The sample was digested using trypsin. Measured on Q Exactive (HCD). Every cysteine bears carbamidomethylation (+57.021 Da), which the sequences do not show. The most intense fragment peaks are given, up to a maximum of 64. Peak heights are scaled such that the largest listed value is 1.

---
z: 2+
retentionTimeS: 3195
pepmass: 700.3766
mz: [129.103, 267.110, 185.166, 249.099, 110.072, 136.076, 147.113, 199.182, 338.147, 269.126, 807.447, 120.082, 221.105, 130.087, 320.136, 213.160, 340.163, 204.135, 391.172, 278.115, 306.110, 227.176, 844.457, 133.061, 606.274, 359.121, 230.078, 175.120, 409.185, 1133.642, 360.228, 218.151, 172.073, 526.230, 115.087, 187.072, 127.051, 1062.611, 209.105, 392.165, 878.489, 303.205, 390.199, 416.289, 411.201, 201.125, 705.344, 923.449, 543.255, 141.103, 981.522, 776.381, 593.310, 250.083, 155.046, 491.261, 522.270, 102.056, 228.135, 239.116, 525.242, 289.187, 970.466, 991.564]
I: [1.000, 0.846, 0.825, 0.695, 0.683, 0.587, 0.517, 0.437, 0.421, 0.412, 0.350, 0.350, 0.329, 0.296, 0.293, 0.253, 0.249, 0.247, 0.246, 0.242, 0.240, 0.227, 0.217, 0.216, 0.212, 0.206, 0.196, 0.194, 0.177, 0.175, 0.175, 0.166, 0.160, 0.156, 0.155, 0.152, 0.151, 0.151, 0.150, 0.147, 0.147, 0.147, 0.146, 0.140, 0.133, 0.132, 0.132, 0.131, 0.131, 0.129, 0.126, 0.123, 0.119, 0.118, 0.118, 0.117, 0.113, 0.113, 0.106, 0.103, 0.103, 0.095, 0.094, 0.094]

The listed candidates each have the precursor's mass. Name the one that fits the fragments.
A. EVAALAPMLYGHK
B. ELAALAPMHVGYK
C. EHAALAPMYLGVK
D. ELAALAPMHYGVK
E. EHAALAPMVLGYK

Option: C; peptide: EHAALAPMYLGVK.

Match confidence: 0.99
Fragment matches:
- a1, 102.056
- H immonium, 110.072
- y1-H2O, 129.103
- y1-NH3, 130.087
- Y immonium, 136.076
- y1, 147.113
- int(HA), 209.105
- a2, 239.116
- b2-H2O, 249.099
- b2, 267.110
- y3, 303.205
- b3-H2O, 320.136
- b3, 338.147
- b4-H2O, 391.172
- int(PMY), 392.165
- b4, 409.185
- b8²⁺, 411.201
- y4, 416.289
- b5, 522.270
- b6, 593.310
- y7, 807.447
- y8, 878.489
- y9, 991.564
- y10, 1062.611
- y11, 1133.642